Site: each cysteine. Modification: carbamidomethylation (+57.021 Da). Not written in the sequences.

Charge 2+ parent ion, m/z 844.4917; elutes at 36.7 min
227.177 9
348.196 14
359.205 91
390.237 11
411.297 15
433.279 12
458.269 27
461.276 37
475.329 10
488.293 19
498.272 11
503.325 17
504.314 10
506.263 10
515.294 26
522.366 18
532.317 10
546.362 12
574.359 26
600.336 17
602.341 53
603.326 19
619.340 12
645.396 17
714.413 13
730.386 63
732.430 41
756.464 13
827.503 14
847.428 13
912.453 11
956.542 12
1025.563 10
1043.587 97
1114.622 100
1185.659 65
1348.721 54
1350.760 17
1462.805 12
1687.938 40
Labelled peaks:
m/z 227.18: b2
m/z 359.21: y3
m/z 390.24: internal LIY
m/z 475.33: a4
m/z 503.33: b4
m/z 600.34: b12-NH3 2+
m/z 1185.66: y12
m/z 1348.72: y13
Putative peptide: LLIYGASIRATGIP(+15.99)AR (confidence 25%)
Observed mass: 1686.969 Da

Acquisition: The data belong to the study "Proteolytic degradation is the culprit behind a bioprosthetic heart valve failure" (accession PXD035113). Species of origin: Homo sapiens. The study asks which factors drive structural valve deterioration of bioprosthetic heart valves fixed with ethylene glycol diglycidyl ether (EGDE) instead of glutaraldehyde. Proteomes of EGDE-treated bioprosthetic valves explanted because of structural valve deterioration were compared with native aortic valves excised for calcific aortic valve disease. The protease used was trypsin. Which instrument? maXis.